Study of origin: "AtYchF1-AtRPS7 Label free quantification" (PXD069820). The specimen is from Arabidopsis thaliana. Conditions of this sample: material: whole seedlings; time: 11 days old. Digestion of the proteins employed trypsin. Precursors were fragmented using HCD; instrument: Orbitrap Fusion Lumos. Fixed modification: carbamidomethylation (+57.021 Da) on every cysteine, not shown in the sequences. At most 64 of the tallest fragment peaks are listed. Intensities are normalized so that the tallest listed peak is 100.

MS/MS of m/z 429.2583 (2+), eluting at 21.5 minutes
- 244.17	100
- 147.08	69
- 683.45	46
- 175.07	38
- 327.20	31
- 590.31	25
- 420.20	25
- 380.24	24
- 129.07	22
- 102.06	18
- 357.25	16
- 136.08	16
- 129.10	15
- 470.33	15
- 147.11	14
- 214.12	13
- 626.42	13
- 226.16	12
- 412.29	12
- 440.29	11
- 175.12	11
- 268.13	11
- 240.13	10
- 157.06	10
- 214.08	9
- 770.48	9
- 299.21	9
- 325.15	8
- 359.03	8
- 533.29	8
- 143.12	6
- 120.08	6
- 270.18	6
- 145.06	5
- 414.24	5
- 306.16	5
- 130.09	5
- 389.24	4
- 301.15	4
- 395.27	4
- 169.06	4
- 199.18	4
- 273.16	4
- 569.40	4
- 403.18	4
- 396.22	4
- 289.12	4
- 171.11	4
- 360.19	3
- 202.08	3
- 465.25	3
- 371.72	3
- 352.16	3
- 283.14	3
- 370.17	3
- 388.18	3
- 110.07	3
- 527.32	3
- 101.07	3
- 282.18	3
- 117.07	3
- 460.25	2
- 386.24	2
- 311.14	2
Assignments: y1 +K at 147.11, y2 +P at 244.17, y3 +L at 357.25, y4 +L at 470.33, y5 +V at 569.40, y6 +G at 626.42, y7 +G at 683.45, y8 +S at 770.48, b2 +SS at 175.07, b4 +GG at 289.12, b5 +V at 388.18, y1-H2O at 129.10, y1-NH3 at 130.09, y2-H2O at 226.16, b2-H2O at 157.06, b3-H2O at 214.08, b5-H2O at 370.17, a2 at 147.08, a5 at 360.19, SG-CO internal at 117.07, SG internal at 145.06, SGG internal at 202.08, GGV internal at 214.12, GVL internal at 270.18, SGGV internal at 301.15, GGVL internal at 327.20
Proposed peptides:
* SSGGVLLPK, 99%
Modified residues: none | Neutral mass: 856.502 Da